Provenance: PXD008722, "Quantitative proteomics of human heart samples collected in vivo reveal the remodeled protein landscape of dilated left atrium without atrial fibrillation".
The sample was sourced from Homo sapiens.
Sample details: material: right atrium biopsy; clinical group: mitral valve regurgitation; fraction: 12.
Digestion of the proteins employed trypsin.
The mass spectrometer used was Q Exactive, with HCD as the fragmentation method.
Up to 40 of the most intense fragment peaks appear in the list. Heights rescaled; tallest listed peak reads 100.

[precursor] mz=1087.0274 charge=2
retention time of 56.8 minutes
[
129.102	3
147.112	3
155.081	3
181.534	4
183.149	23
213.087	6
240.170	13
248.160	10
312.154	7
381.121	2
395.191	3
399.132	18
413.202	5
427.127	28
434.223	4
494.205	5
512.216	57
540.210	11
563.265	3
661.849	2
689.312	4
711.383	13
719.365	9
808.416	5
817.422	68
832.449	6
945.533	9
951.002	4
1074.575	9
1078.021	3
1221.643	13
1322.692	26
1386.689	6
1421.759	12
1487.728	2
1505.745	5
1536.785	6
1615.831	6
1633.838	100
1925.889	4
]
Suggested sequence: C[Pyro-carbamidomethyl]EGPIPDVTFELLREGETK (leaning)
Peak identities:
[
129.102	3 = y_1-H2O
147.112	3 = y_1
155.081	3 = internal GP
181.534	4 = unknown
183.149	23 = unknown
213.087	6 = internal PD
240.170	13 = unknown
248.160	10 = y_2
312.154	7 = internal PDV
381.121	2 = unknown
395.191	3 = unknown
399.132	18 = a_4
413.202	5 = internal PDVT
427.127	28 = b_4
434.223	4 = y_4
494.205	5 = unknown
512.216	57 = a_5
540.210	11 = b_5
563.265	3 = y_5
661.849	2 = y_11++
689.312	4 = internal PDVTFE
711.383	13 = y_12++
719.365	9 = y_6
808.416	5 = y_14-H2O++
817.422	68 = y_14++
832.449	6 = y_7
945.533	9 = y_8
951.002	4 = y_17++
1074.575	9 = y_9
1078.021	3 = precursor-H2O++
1221.643	13 = y_10
1322.692	26 = y_11
1386.689	6 = unknown
1421.759	12 = y_12
1487.728	2 = unknown
1505.745	5 = unknown
1536.785	6 = y_13
1615.831	6 = y_14-H2O
1633.838	100 = y_14
1925.889	4 = b_17
]